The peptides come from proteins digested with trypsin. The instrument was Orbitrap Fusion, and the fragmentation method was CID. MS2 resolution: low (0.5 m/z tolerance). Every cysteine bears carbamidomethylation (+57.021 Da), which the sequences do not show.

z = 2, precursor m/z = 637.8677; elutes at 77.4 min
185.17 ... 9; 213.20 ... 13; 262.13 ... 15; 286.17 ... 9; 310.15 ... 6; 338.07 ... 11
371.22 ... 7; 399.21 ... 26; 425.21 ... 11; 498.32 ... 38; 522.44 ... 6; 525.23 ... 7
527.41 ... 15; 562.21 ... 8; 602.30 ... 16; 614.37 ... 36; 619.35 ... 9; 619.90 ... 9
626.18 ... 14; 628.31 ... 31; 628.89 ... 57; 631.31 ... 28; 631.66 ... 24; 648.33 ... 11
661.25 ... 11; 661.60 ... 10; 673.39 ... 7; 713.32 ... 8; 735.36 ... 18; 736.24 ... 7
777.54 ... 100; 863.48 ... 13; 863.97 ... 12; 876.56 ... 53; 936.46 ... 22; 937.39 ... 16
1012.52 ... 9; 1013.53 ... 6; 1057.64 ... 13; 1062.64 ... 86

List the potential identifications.
LVGEVYSPLVAK
Confidence: almost certain, 99%

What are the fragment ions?
185.17 a2; 213.20 b2; 371.22 a4; 399.21 b4; 498.32 b5; 527.41 y5; 614.37 y6; 628.89 parent-H2O 2+; 661.25 b6; 777.54 y7; 876.56 y8; 1057.64 b10; 1062.64 y10

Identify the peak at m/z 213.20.
m/z 213.20 is assigned as b2, that is, the first 2 residues (LV), charge 1+.

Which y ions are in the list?
y5, y6, y7, y8 and y10.

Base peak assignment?
m/z: 777.54 | Ion: y7 | Description: the last 7 residues (YSPLVAK), charge 1+